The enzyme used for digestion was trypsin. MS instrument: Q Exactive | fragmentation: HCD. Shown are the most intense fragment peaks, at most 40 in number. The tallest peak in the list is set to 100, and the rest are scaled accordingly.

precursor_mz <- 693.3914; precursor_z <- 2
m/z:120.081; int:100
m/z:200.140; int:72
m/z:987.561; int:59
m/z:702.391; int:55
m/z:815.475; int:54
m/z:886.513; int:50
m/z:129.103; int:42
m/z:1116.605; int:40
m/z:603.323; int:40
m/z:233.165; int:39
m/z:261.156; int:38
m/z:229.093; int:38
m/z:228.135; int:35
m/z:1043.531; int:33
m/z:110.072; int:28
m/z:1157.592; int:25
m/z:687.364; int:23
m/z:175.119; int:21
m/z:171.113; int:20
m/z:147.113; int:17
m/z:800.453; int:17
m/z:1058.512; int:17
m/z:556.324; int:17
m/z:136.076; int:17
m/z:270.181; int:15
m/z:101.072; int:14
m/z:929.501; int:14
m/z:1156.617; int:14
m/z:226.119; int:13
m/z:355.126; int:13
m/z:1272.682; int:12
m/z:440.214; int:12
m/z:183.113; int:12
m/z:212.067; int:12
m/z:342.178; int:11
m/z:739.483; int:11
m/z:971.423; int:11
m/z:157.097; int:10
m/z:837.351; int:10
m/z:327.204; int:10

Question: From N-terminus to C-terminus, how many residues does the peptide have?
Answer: Number of residues: 13.

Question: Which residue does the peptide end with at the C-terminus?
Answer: Arginine (R)

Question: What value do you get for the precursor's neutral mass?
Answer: 1384.768 Da, which is the difference m/z − 1.00728 multiplied by 2.

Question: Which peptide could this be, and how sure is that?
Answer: IGVETALVNSNLR
Estimated confidence: 0.99

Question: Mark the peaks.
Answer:
ion	m/z
b2	171.113
y1	175.119
b3	270.181
int. LVN	327.204
y5	603.323
y6	702.391
y7	815.475
y8	886.513
y9	987.561
y10	1116.605
y12	1272.682
Another precursor seems to contribute: NNLNELMNGPIR/2 at m/z 692.85, with b2 229.093, b3 342.178, y5 556.324, y6 687.364, y9 1043.531, y10 1156.617